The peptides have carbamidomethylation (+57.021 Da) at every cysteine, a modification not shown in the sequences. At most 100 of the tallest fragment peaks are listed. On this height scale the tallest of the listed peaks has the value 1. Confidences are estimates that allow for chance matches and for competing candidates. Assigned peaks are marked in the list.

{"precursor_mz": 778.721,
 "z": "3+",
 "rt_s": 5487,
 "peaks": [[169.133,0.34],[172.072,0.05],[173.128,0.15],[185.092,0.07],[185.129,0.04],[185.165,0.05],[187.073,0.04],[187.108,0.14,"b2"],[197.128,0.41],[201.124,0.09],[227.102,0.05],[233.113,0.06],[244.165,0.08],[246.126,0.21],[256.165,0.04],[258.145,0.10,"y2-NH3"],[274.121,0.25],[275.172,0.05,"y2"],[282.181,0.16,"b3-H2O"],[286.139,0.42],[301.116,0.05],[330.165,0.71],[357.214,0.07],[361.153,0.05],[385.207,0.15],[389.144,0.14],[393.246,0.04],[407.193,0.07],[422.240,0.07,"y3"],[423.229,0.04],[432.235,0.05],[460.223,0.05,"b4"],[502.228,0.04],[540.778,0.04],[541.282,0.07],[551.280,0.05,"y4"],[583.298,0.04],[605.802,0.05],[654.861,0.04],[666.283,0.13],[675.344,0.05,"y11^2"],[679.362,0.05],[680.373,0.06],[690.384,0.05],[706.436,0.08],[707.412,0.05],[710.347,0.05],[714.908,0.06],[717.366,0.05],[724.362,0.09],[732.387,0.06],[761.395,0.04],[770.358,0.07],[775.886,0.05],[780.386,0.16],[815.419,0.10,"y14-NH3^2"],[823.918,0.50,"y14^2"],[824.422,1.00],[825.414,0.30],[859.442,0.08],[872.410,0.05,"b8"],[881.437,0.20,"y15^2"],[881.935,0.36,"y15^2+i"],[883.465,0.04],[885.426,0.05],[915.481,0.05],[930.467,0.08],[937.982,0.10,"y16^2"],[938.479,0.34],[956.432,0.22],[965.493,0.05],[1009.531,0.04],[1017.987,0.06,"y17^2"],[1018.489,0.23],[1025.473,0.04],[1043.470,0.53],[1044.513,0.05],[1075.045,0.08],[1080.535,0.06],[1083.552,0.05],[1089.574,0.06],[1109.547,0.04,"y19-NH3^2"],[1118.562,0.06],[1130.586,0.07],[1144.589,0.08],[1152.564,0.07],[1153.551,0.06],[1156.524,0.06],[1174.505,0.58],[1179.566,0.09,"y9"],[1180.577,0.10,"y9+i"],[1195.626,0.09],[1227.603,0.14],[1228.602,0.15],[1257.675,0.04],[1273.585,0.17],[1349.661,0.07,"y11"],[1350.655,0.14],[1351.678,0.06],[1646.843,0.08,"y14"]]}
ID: VSLCIDPSLGLNEEQKEFQK, 99%
Mods: only the fixed ones; Calculated mass: 2333.1573 Da; Order not shown by the fragments: V1-S2, P7-S8, G10-L11, N12-K16, Q19-K20

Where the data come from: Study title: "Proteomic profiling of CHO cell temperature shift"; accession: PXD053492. Sample from Cricetulus griseus. Enzyme: trypsin. How were the spectra acquired? On Orbitrap Eclipse, using HCD.